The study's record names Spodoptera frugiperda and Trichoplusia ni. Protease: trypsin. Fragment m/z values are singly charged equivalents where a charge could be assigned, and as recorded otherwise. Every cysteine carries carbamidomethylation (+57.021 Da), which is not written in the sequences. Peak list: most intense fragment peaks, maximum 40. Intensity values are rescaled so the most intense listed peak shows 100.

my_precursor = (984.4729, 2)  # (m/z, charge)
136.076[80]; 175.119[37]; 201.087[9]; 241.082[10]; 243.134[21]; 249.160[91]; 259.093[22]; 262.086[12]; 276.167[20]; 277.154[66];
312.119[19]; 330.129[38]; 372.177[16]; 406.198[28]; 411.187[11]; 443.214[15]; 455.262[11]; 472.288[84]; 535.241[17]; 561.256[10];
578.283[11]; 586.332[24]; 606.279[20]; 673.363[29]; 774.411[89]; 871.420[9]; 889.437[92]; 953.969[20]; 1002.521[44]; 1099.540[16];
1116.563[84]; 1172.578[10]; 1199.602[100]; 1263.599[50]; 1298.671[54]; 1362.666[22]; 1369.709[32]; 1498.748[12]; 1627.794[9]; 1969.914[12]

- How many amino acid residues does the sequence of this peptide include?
  17 residues.

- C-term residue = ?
  Residue: arginine (R).

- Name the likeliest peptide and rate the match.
  YLEEAVM(ox)NLDTSNPVTR [almost certain, 99%]

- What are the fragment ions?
  175.119 (y1) | 276.167 (y2) | 472.288 (y4) | 586.332 (y5) | 673.363 (y6) | 774.411 (y7) | 889.437 (y8) | 1002.521 (y9) | 1116.563 (y10) | 1263.599 (y11) | 1362.666 (y12) | 277.154 (b2) | 406.198 (b3) | 535.241 (b4) | 606.279 (b5) | 455.262 (y4-NH3) | 871.420 (y8-H2O) | 1099.540 (y10-NH3) | 1199.602 (y11-CH4SO) | 1298.671 (y12-CH4SO) | 1369.709 (y13-CH4SO) | 1498.748 (y14-CH4SO) | 1627.794 (y15-CH4SO) | 249.160 (a2) | 578.283 (a5) | 201.087 (int. EA) | 241.082 (int. EE-H2O) | 243.134 (int. LE) | 259.093 (int. EE) | 262.086 (int. M(ox)N) | 312.119 (int. EEA-H2O) | 330.129 (int. EEA) | 372.177 (int. LEE) | 443.214 (int. LEEA) | 136.076 (Imm-Y)

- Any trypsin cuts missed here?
  No.